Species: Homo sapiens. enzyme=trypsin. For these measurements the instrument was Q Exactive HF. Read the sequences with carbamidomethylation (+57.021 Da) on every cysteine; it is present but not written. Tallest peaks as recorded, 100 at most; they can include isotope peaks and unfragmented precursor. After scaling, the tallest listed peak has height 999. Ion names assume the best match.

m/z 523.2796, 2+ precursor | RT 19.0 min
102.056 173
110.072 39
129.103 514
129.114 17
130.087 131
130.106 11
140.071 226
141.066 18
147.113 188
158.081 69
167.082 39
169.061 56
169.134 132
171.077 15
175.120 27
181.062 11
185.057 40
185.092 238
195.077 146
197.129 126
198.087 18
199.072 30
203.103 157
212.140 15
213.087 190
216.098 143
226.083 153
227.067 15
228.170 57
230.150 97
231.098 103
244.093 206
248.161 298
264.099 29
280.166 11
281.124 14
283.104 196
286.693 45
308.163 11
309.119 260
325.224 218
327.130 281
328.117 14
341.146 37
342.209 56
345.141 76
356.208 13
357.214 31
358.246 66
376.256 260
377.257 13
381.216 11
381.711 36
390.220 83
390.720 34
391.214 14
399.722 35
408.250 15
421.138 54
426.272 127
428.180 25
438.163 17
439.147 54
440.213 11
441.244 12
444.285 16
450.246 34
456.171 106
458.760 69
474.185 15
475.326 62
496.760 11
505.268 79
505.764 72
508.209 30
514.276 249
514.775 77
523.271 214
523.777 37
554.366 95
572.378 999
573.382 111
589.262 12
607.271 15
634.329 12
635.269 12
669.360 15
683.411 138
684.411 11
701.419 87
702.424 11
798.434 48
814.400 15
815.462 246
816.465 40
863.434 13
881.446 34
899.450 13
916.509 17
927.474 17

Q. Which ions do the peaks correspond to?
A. 147.113: y1 | 248.161: y2 | 376.256: y3 | 475.326: y4 | 572.378: y5 | 286.693: y5++ | 701.419: y6 | 815.462: y7 | 916.509: y8 | 458.760: y8++ | 231.098: b2 | 345.141: b3 | 474.185: b4 | 899.450: b8 | 129.103: y1-H2O | 130.087: y1-NH3 | 230.150: y2-H2O | 358.246: y3-H2O | 554.366: y5-H2O | 683.411: y6-H2O | 342.209: y6-H2O++ | 798.434: y7-NH3 | 399.722: y7-NH3++ | 450.246: y8-NH3++ | 213.087: b2-H2O | 327.130: b3-H2O | 328.117: b3-NH3 | 456.171: b4-H2O | 881.446: b8-H2O | 102.056: a1 | 203.103: a2 | 514.276: prec-H2O++ | 169.134: int PV-CO | 197.129: int PV | 198.087: int TN-H2O | 216.098: int TN | 226.083: int NE-H2O | 228.170: int VK | 244.093: int NE | 325.224: int PVK | 341.146: int NEP | 426.272: int PVKT | 440.213: int NEPV | 130.106: y1-H2O isotope | 377.257: y3 isotope | 514.775: prec-H2O++ isotope | 573.382: y5 isotope | 684.411: y6-H2O isotope | 702.424: y6 isotope | 816.465: y7 isotope

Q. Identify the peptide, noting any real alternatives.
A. ETNEPVKTK, very high, 99%

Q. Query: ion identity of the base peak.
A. The signal at m/z 572.378 is annotated y5: the last 5 residues (PVKTK), charge 1+.

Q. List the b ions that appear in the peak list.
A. b2, b3, b4 and b8.